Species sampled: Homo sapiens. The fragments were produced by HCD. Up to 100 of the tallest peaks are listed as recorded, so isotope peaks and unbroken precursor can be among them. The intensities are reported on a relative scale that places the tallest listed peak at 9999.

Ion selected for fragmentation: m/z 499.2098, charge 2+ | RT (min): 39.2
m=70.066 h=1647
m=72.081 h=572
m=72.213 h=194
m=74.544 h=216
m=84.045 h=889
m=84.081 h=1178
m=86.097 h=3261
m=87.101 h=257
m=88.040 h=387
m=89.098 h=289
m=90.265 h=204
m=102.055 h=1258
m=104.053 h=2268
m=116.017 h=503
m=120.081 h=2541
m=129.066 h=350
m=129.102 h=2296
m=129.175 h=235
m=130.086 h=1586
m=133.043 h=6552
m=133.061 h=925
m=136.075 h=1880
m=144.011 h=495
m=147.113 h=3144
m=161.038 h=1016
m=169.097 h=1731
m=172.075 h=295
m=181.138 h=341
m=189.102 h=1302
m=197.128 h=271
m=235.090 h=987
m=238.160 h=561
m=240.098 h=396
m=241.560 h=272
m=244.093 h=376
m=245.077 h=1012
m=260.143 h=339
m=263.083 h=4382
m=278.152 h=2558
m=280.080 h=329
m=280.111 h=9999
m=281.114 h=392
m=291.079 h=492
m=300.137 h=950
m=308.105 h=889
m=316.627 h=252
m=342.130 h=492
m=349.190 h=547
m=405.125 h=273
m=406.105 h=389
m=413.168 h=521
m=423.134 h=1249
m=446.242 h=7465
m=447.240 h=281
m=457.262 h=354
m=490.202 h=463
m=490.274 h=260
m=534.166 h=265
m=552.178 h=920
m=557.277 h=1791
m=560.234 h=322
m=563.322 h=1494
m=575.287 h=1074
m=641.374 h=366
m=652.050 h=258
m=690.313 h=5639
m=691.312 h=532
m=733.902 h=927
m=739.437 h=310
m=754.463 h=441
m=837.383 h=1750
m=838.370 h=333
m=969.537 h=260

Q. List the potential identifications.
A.
* C(+57.02)FDEPAMK	99%

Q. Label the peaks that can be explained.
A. imm P = 70.066, imm E-H2O = 84.045, imm K-NH3 = 84.081, imm D = 88.040, imm E = 102.055, imm M = 104.053, imm F = 120.081, y1-H2O = 129.102, y1-NH3 = 130.086, a1 = 133.043, y1 = 147.113, internal-PA = 169.097, internal-DE = 245.077, y2-H2O = 260.143, y2 = 278.152, a2 = 280.111, a2 13C = 281.114, internal-PAM = 300.137, b2 = 308.105, internal-DEP = 342.130, y3 = 349.190, b3-H2O = 405.125, internal-DEPA = 413.168, b3 = 423.134, y4 = 446.242, p-H2O^2 = 490.202, b4-H2O = 534.166, b4 = 552.178, y5-H2O = 557.277, y5 = 575.287, y6 = 690.313, y6 13C = 691.312, y7 = 837.383

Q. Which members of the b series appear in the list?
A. b2, b3 and b4.

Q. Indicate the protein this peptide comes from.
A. Aminopeptidase N (ANPEP, P15144), residues 223 to 230.